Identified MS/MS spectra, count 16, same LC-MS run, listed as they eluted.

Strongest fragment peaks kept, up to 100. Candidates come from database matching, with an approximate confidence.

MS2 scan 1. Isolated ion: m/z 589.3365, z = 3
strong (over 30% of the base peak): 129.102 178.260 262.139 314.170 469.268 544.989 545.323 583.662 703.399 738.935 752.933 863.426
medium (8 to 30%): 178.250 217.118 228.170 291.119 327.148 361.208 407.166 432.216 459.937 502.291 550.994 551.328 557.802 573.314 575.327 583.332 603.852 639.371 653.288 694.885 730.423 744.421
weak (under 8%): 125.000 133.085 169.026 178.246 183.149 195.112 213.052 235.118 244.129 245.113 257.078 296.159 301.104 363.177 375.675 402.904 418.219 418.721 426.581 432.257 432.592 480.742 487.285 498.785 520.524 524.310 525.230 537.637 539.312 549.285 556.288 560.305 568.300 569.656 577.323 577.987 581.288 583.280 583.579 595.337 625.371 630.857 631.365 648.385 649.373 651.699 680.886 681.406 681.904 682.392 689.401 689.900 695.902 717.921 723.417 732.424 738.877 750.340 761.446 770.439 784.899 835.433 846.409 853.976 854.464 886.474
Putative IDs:
1. RRHGRAYVPIAQVKD - 0.90
Matched peaks:
262.139 y2 +KD
361.208 y3 +V
560.305 y5 +AQ
770.439 y7 +PI
498.785 b8²⁺
603.852 b10²⁺ +PI
639.371 b11²⁺ +A
703.399 b12²⁺ +Q
752.933 b13²⁺ +V
244.129 y2-H2O
245.113 y2-NH3
432.257 b3-H2O
595.337 b10-NH3²⁺
630.857 b11-NH3²⁺
694.885 b12-NH3²⁺
744.421 b13-NH3²⁺
583.332 parent-H2O³⁺
583.662 parent-NH3³⁺

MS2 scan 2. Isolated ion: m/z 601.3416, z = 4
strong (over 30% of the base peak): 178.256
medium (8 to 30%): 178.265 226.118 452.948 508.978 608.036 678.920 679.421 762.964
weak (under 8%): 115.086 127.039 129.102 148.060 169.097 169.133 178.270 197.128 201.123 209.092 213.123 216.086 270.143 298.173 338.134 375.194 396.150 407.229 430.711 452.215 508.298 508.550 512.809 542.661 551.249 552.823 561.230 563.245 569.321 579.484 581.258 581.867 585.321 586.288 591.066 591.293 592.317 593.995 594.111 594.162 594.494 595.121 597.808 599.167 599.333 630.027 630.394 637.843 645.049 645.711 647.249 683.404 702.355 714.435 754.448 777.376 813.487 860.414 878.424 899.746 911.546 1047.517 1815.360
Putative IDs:
1. EPEPQPVTPAPPPAKKRRGRPP - 0.90
Matched peaks:
213.123 y2 +PP
581.867 y10²⁺
630.394 y11²⁺ +P
678.920 y12²⁺ +P
452.948 y12³⁺
714.435 y13²⁺ +A
762.964 y14²⁺ +P
508.978 y14³⁺
813.487 y15²⁺ +T
542.661 y15³⁺
911.546 y17²⁺ +PV
608.036 y17³⁺
581.258 b5
777.376 b7 +PV
878.424 b8 +T
754.448 y14-NH3²⁺
209.092 b2-H2O
338.134 b3-H2O
563.245 b5-H2O
860.414 b8-H2O
270.143 int. TPA
298.173 int. PVT
452.215 int. PEPQ
679.421 y12²⁺ iso1

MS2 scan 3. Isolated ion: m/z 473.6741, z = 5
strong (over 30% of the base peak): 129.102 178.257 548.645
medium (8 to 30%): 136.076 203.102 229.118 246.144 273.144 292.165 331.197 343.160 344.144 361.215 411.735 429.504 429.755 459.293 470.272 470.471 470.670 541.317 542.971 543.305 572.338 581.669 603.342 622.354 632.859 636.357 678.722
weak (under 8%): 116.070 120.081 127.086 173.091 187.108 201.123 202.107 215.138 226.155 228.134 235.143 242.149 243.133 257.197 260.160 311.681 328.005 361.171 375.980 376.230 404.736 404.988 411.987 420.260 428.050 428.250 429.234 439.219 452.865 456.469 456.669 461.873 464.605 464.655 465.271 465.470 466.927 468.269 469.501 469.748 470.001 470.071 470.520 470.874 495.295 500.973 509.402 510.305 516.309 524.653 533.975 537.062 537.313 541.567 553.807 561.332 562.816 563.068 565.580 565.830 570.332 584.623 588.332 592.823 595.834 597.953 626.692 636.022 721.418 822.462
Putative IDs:
1. VERRWHVARKPLDVYKKPS - 0.99
Matched peaks:
203.102 y2 +PS
331.197 y3 +K
459.293 y4 +K
622.354 y5 +Y
311.681 y5²⁺
721.418 y6 +V
361.215 y6²⁺
500.973 y13³⁺
428.050 y17⁵⁺
229.118 b2 +VE
541.317 b4 +RR
595.834 b9²⁺
510.305 b12³⁺ +KPL
822.462 b13²⁺ +D
548.645 b13³⁺
581.669 b14³⁺ +V
636.022 b15³⁺ +Y
678.722 b16³⁺ +K
201.123 a2
470.071 parent-H2O⁵⁺
470.272 parent-NH3⁵⁺
420.260 int. YKK
136.076 imm. Y
428.250 y17⁵⁺ iso1
470.471 parent-NH3⁵⁺ iso1
470.670 parent-NH3⁵⁺ iso2
470.874 parent-NH3⁵⁺ iso3
636.357 b15³⁺ iso1

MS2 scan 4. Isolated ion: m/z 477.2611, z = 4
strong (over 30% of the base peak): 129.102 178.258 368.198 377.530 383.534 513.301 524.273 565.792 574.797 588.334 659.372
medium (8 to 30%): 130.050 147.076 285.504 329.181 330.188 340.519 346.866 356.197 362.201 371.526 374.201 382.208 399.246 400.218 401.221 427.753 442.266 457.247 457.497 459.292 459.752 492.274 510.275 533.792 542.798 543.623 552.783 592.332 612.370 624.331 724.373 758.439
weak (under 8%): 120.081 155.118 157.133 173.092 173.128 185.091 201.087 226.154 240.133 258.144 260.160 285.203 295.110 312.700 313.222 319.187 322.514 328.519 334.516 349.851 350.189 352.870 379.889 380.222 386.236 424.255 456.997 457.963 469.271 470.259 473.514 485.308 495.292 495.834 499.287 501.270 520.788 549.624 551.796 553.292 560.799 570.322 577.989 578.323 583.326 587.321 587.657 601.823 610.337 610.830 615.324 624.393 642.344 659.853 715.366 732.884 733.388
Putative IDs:
1. RKNPKFM[Oxidation]ETVAEKALQ - 0.99
Matched peaks:
147.076 y1 +Q
260.160 y2 +L
459.292 y4 +KA
588.334 y5 +E
659.372 y6 +A
330.188 y6²⁺
758.439 y7 +V
285.203 b2 +RK
399.246 b3 +N
624.393 b5 +PK
312.700 b5²⁺
386.236 b6²⁺ +F
459.752 b7²⁺ +M[Oxidation]
524.273 b8²⁺ +E
349.851 b8³⁺
574.797 b9²⁺ +T
383.534 b9³⁺
624.331 b10²⁺ +V
659.853 b11²⁺ +A
724.373 b12²⁺ +E
549.624 b14³⁺ +KA
587.321 b15³⁺ +L
130.050 y1-NH3
442.266 y4-NH3
570.322 y5-H2O
642.344 y6-NH3
565.792 b9-H2O²⁺
615.324 b10-H2O²⁺
715.366 b12-H2O²⁺
173.092 int. AE-CO
201.087 int. AE
226.154 int. PK
240.133 int. EK-H2O
258.144 int. EK
295.110 int. FM[Oxidation]
313.222 int. KAL
329.181 int. AEK
400.218 int. AEKA
120.081 imm. F
587.657 b15³⁺ iso1

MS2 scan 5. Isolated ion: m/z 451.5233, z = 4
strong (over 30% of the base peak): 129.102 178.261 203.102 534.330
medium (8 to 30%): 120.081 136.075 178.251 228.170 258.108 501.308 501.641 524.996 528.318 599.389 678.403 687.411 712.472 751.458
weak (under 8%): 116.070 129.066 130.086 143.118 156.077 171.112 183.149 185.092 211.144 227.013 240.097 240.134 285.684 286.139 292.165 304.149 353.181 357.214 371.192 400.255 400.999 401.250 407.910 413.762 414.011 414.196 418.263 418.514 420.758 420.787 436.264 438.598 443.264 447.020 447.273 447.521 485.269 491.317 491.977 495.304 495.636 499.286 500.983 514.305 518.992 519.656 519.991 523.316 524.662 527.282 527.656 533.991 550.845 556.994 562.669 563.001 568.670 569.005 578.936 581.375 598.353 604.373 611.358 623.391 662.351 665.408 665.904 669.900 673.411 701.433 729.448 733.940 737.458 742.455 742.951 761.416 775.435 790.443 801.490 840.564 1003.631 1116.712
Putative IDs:
1. VKEQIYKLAKKGLTPS - 0.99
Matched peaks:
203.102 y2 +PS
304.149 y3 +T
801.490 y8
568.670 y15³⁺
228.170 b2 +VK
357.214 b3 +E
485.269 b4 +Q
598.353 b5 +I
761.416 b6 +Y
665.408 b11²⁺
534.330 b14³⁺ +GLT
185.092 y2-H2O
286.139 y3-H2O
211.144 b2-NH3
528.318 b9-H2O²⁺
447.020 parent-H2O⁴⁺
447.273 parent-NH3⁴⁺
353.181 int. EQI-H2O
371.192 int. EQI
400.255 int. KGLT
499.286 int. KEQI
136.075 imm. Y
447.521 parent-NH3⁴⁺ iso1
569.005 y15³⁺ iso1
665.904 b11²⁺ iso1

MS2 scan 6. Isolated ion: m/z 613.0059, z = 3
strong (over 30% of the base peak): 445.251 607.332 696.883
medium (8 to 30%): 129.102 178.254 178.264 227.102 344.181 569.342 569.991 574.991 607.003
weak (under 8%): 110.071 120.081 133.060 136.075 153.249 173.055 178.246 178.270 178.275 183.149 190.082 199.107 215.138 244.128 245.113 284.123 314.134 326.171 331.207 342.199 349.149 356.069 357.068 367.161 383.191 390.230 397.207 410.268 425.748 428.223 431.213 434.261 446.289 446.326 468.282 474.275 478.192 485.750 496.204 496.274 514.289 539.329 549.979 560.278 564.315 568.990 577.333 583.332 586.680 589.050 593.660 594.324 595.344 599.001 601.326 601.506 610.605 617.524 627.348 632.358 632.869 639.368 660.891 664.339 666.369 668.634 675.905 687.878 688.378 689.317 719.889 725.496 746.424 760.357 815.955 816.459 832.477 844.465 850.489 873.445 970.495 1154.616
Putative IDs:
1. ELRQRLAPLAEDVRGN - 0.99
Matched peaks:
133.060 y1 +N
190.082 y2 +G
445.251 y4 +VR
560.278 y5 +D
689.317 y6 +E
760.357 y7 +A
873.445 y8 +L
970.495 y9 +P
485.750 y9²⁺
1154.616 y11 +LA
719.889 y13²⁺ +QR
569.991 y15³⁺ +LR
342.199 b5²⁺
434.261 b7²⁺ +LA
539.329 b9²⁺ +PL
639.368 b11²⁺ +AE
696.883 b12²⁺ +D
173.055 y2-NH3
428.223 y4-NH3
666.369 b5-NH3
390.230 b6-NH3²⁺
850.489 b7-NH3
425.748 b7-NH3²⁺
474.275 b8-NH3²⁺
687.878 b12-H2O²⁺
815.955 b14-NH3²⁺
844.465 b15-NH3²⁺
215.138 a2
607.003 parent-H2O³⁺
607.332 parent-NH3³⁺
816.459 b14-NH3²⁺ iso1

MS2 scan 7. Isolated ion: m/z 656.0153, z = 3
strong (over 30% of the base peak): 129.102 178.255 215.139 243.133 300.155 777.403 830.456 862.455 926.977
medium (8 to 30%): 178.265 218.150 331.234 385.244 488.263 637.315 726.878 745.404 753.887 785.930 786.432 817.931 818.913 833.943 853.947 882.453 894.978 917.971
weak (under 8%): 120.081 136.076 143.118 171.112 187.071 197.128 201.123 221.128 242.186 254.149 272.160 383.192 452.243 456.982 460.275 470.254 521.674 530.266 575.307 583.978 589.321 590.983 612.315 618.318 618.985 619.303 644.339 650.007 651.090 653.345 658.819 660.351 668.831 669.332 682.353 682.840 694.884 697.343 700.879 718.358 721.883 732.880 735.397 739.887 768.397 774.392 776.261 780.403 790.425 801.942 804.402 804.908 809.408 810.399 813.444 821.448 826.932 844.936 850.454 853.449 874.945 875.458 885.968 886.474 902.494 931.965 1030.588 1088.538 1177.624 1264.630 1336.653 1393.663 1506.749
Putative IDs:
1. LEGLTFQM[Oxidation]KKNAEELKA - 0.99
Matched peaks:
218.150 y2 +KA
331.234 y3 +L
460.275 y4 +E
589.321 y5 +E
660.351 y6 +A
774.392 y7 +N
902.494 y8 +K
1030.588 y9 +K
1177.624 y10 +M[Oxidation]
653.345 y11²⁺ +Q
726.878 y12²⁺ +F
777.403 y13²⁺ +T
833.943 y14²⁺ +L
862.455 y15²⁺ +G
575.307 y15³⁺
926.977 y16²⁺ +E
618.318 y16³⁺
243.133 b2 +LE
300.155 b3 +G
1506.749 b13
753.887 b13²⁺
874.945 b15²⁺ +EL
201.123 y2-NH3
644.339 y11-H2O²⁺
694.884 y12-CH4SO²⁺
718.358 y12-NH3²⁺
745.404 y13-CH4SO²⁺
768.397 y13-H2O²⁺
801.942 y14-CH4SO²⁺
830.456 y15-CH4SO²⁺
853.449 y15-H2O²⁺
853.947 y15-NH3²⁺
894.978 y16-CH4SO²⁺
917.971 y16-H2O²⁺
215.139 a2
272.160 a3
650.007 parent-H2O³⁺
143.118 int. GL-CO
171.112 int. GL
187.071 int. EG
242.186 int. LK
120.081 imm. F

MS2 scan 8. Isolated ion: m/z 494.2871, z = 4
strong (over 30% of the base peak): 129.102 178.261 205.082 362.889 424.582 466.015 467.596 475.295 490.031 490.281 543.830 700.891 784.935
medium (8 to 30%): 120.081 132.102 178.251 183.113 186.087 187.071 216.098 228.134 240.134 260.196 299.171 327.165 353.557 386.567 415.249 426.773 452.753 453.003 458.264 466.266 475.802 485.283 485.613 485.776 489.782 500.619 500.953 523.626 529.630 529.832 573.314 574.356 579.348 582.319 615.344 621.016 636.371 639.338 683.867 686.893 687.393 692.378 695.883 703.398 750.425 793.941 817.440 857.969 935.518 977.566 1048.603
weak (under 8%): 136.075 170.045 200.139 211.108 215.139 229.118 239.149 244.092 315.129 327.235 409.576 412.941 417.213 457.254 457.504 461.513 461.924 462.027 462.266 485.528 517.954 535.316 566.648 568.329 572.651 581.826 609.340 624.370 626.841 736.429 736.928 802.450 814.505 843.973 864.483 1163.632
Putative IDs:
1. ELRARLLPHANEVSQKI - 0.99
Matched peaks:
132.102 y1 +I
260.196 y2 +K
574.356 y5 +VSQ
703.398 y6 +E
817.440 y7 +N
462.027 y16⁴⁺
426.773 b7²⁺
543.830 b9²⁺ +PH
362.889 b9³⁺
579.348 b10²⁺ +A
386.567 b10³⁺
636.371 b11²⁺ +N
424.582 b11³⁺
700.891 b12²⁺ +E
467.596 b12³⁺
750.425 b13²⁺ +V
500.619 b13³⁺
793.941 b14²⁺ +S
529.630 b14³⁺
857.969 b15²⁺ +Q
458.264 y4-NH3
609.340 b5-NH3
535.316 b9-NH3²⁺
692.378 b12-NH3²⁺
784.935 b14-H2O²⁺
215.139 a2
489.782 parent-H2O⁴⁺
490.031 parent-NH3⁴⁺
186.087 int. AN
211.108 int. EV-H2O
216.098 int. SQ
229.118 int. EV
244.092 int. NE
315.129 int. ANE
490.281 parent-NH3⁴⁺ iso1
500.953 b13³⁺ iso1

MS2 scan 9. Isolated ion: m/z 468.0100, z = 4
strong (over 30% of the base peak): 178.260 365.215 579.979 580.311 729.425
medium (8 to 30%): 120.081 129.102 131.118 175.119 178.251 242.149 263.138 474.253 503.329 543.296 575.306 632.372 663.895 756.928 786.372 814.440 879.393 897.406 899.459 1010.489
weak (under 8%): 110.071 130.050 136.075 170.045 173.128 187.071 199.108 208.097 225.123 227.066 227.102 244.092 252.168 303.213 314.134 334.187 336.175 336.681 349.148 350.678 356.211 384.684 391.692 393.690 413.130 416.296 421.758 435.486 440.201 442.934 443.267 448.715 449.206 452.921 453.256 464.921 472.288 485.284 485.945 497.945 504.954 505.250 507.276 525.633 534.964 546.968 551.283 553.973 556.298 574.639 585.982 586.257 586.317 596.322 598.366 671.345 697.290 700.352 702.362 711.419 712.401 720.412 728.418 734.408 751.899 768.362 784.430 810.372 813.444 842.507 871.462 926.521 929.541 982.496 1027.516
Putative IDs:
1. IQDGEQRISLPESLKR - 0.99
Matched peaks:
175.119 y1 +R
303.213 y2 +K
416.296 y3 +L
503.329 y4 +S
252.168 y4²⁺
632.372 y5 +E
729.425 y6 +P
365.215 y6²⁺
842.507 y7 +L
421.758 y7²⁺
929.541 y8 +S
663.895 y11²⁺ +QRI
442.934 y11³⁺
728.418 y12²⁺ +E
485.945 y12³⁺
756.928 y13²⁺ +G
504.954 y13³⁺
814.440 y14²⁺ +D
543.296 y14³⁺
585.982 y15³⁺ +Q
242.149 b2 +IQ
1027.516 b9
711.419 y6-H2O
712.401 y6-NH3
356.211 y6-H2O²⁺
225.123 b2-NH3
810.372 b7-NH3
1010.489 b9-NH3
187.071 int. GE
199.108 int. PE-CO
227.102 int. PE
244.092 int. QD
314.134 int. PES
485.284 int. QRIS
443.267 y11³⁺ iso1
586.317 y15³⁺ iso1

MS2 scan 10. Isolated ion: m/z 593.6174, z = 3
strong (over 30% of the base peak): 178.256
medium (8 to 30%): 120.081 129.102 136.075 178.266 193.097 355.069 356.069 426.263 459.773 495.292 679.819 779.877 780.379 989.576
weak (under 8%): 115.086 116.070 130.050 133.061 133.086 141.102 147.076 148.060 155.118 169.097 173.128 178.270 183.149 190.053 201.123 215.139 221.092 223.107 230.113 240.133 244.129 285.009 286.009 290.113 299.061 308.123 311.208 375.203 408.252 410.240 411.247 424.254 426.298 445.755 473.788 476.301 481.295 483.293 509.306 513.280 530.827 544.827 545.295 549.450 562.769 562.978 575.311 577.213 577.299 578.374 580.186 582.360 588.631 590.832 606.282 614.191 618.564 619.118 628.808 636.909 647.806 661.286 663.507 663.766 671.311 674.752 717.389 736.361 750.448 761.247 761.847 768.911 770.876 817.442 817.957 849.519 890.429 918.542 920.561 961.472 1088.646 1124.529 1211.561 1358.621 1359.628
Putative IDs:
1. GYSIFSYATKRQDNE - 0.99
Matched peaks:
148.060 y1 +E
661.286 y5
890.429 y7 +TK
961.472 y8 +A
1124.529 y9 +Y
562.769 y9²⁺
1211.561 y10 +S
606.282 y10²⁺
1358.621 y11 +F
679.819 y11²⁺
736.361 y12²⁺ +I
779.877 y13²⁺ +S
221.092 b2 +GY
308.123 b3 +S
130.050 y1-H2O
671.311 y11-NH3²⁺
770.876 y13-H2O²⁺
290.113 b3-H2O
193.097 a2
120.081 imm. F
136.075 imm. Y
780.379 y13²⁺ iso1
1359.628 y11 iso1

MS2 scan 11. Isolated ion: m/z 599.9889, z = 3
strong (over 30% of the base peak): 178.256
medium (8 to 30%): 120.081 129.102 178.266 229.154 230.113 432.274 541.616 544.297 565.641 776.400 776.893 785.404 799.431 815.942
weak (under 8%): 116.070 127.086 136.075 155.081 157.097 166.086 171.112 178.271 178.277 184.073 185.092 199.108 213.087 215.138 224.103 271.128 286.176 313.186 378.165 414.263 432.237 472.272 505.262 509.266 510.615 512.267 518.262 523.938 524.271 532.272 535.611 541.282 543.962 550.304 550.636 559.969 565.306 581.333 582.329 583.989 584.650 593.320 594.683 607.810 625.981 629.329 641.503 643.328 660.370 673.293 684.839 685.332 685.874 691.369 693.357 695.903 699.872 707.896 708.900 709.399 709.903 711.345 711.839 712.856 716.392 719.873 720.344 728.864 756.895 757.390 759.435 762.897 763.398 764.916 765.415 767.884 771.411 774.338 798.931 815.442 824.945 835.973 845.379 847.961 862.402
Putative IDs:
1. SPSTHYTAKIQALNGPL - 0.99
Matched peaks:
229.154 y2 +PL
286.176 y3 +G
185.092 b2 +SP
673.293 b6
774.338 b7 +T
845.379 b8 +A
607.810 b11²⁺ +KIQ
643.328 b12²⁺ +A
699.872 b13²⁺ +L
756.895 b14²⁺ +N
785.404 b15²⁺ +G
776.400 b15-H2O²⁺
776.893 b15-NH3²⁺
157.097 a2
313.186 int. IQA
136.075 imm. Y
757.390 b14²⁺ iso1

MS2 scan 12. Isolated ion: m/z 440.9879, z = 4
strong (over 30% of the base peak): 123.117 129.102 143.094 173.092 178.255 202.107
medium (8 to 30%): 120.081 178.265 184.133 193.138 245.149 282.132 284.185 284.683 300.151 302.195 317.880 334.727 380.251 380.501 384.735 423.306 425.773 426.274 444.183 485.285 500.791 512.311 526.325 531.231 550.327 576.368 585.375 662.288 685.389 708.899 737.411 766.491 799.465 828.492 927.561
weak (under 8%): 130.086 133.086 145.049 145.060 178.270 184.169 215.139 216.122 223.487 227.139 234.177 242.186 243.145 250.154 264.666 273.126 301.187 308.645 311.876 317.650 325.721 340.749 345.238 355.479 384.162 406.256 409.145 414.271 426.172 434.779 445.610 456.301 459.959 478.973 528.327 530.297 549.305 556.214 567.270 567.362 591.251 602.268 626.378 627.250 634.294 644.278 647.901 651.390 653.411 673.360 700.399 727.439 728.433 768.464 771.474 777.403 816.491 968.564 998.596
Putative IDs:
1. DGDRFAVTRDLTLKPG - 0.99
Matched peaks:
173.092 y2 +PG
301.187 y3 +K
414.271 y4 +L
500.791 y9²⁺
550.327 y10²⁺ +V
530.297 y14³⁺
549.305 y15³⁺ +G
444.183 b4
591.251 b5 +F
662.288 b6 +A
567.270 b10²⁺
426.172 b4-H2O
644.278 b6-H2O
145.060 a2
634.294 a6
120.081 imm. F

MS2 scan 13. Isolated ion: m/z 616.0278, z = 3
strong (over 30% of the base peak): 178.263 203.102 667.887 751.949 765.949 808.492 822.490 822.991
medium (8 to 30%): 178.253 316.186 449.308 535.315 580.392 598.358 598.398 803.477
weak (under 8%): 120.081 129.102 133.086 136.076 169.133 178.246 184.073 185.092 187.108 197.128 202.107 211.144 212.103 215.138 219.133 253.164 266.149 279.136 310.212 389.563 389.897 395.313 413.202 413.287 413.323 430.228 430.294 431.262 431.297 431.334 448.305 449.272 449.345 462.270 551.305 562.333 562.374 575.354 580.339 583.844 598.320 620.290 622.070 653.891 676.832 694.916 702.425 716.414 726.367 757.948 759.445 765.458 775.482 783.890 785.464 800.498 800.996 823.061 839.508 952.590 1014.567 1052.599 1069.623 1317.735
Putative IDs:
1. LRQSPRAFIPPAPVLPS - 0.90
Matched peaks:
203.102 y2 +PS
316.186 y3 +L
1069.623 b9
535.315 b9²⁺
583.844 b10²⁺ +P
667.887 b12²⁺ +PA
716.414 b13²⁺ +P
765.949 b14²⁺ +V
822.490 b15²⁺ +L
185.092 y2-H2O
759.445 y8-H2O
253.164 b2-NH3
1052.599 b9-NH3
1317.735 b12-NH3
169.133 int. PV-CO
197.128 int. PV
211.144 int. IP
266.149 int. PPA
310.212 int. PVL
462.270 int. PPAPV
575.354 int. PPAPVL
120.081 imm. F
822.991 b15²⁺ iso1

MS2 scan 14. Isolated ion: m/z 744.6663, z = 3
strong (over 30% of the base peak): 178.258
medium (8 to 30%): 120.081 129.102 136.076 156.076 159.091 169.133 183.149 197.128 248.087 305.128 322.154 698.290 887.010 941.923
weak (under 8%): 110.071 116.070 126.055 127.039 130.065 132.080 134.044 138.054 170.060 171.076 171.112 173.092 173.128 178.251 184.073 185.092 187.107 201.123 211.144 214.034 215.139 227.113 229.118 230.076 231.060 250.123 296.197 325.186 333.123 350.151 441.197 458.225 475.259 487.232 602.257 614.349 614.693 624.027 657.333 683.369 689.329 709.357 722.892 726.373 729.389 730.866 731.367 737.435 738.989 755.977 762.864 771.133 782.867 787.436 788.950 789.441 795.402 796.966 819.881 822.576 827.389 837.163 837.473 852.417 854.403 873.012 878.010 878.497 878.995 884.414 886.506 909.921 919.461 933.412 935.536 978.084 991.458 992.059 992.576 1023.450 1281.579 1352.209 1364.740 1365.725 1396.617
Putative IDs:
1. WYDNEFGYSNRVVDLM[Oxidation]AH - 0.99
Matched peaks:
156.076 y1 +H
227.113 y2 +A
487.232 y4 +LM[Oxidation]
602.257 y5 +D
689.329 y12²⁺
762.864 y13²⁺ +F
827.389 y14²⁺ +E
884.414 y15²⁺ +N
941.923 y16²⁺ +D
1023.450 y17²⁺ +Y
350.151 b2 +WY
657.333 y12-CH4SO²⁺
730.866 y13-CH4SO²⁺
909.921 y16-CH4SO²⁺
933.412 y16-NH3²⁺
991.458 y17-CH4SO²⁺
322.154 a2
738.989 parent-NH3³⁺
110.071 imm. H
120.081 imm. F
136.076 imm. Y
159.091 imm. W
731.367 y13-CH4SO²⁺ iso1

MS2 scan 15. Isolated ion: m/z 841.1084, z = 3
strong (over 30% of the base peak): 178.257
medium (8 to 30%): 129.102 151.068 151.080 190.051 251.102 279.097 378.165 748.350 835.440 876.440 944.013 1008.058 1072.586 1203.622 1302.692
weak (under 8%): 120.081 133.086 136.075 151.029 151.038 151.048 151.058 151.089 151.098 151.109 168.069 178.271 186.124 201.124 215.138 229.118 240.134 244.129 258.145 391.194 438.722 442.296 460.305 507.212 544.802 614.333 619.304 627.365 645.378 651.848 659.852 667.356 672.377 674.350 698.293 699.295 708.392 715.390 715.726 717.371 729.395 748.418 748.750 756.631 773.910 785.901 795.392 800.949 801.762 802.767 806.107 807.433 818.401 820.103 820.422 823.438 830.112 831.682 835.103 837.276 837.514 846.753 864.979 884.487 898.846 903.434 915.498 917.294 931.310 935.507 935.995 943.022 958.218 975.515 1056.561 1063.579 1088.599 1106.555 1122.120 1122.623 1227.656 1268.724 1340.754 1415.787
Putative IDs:
1. DYVEKGTQGKIVDLVKELDRDT - 0.99
Matched peaks:
391.194 y3 +RDT
619.304 y5 +LD
748.350 y6 +E
876.440 y7 +K
438.722 y7²⁺
975.515 y8 +V
1088.599 y9 +L
544.802 y9²⁺
1203.622 y10 +D
1302.692 y11 +V
651.848 y11²⁺
1415.787 y12 +I
708.392 y12²⁺
800.949 y14²⁺ +GK
864.979 y15²⁺ +Q
915.498 y16²⁺ +T
944.013 y17²⁺ +G
1008.058 y18²⁺ +K
1072.586 y19²⁺ +E
715.390 y19³⁺
1122.120 y20²⁺ +V
748.418 y20³⁺
802.767 y21³⁺ +Y
279.097 b2 +DY
378.165 b3 +V
507.212 b4 +E
1106.555 b10
659.852 b12²⁺ +IV
717.371 b13²⁺ +D
773.910 b14²⁺ +L
823.438 b15²⁺ +V
935.507 y17-NH3²⁺
1063.579 y19-H2O²⁺
903.434 b8-H2O
943.022 b17-H2O²⁺
251.102 a2
835.103 parent-H2O³⁺
835.440 parent-NH3³⁺
186.124 int. KG
201.124 int. VE-CO
229.118 int. VE
240.134 int. EK-H2O
258.145 int. EK
136.075 imm. Y
715.726 y19³⁺ iso1
748.750 y20³⁺ iso1

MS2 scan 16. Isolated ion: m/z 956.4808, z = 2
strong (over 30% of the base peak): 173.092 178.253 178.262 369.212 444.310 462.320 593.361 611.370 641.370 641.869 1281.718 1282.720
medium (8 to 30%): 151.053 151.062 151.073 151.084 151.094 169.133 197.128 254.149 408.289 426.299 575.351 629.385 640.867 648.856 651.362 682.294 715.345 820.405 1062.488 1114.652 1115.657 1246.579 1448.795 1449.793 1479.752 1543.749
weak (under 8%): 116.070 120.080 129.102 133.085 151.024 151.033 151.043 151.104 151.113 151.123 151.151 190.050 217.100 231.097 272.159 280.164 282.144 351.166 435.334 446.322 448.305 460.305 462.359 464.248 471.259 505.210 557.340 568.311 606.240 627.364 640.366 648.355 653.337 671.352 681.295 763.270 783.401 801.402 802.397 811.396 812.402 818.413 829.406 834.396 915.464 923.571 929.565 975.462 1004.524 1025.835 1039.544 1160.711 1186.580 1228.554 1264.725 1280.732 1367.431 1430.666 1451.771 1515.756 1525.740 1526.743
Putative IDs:
1. M[Oxidation]PPYPLPYSPSPSLPVGP - 0.90
Matched peaks:
116.070 y1 +P
173.092 y2 +G
272.159 y3 +V
369.212 y4 +P
505.210 b4
715.345 b6 +PL
812.402 b7 +P
975.462 b8 +Y
1062.488 b9 +S
1246.579 b11 +PS
1430.666 b13 +PS
1543.749 b14 +L
254.149 y3-H2O
1228.554 b11-H2O
1479.752 b14-CH4SO
1525.740 b14-H2O
217.100 a2
1515.756 a14
1526.743 b14-H2O iso1

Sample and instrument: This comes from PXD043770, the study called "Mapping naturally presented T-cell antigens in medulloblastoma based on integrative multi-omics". Sample: Homo sapiens. Recorded for this sample: material: brain tumor tissue; clinical group: medulloblastoma; extract: HLA class II immunoprecipitation (Tü39 and L243). Sample preparation did not include digestion with a protease. Mass spectrometer Orbitrap Fusion Lumos, fragmentation HCD.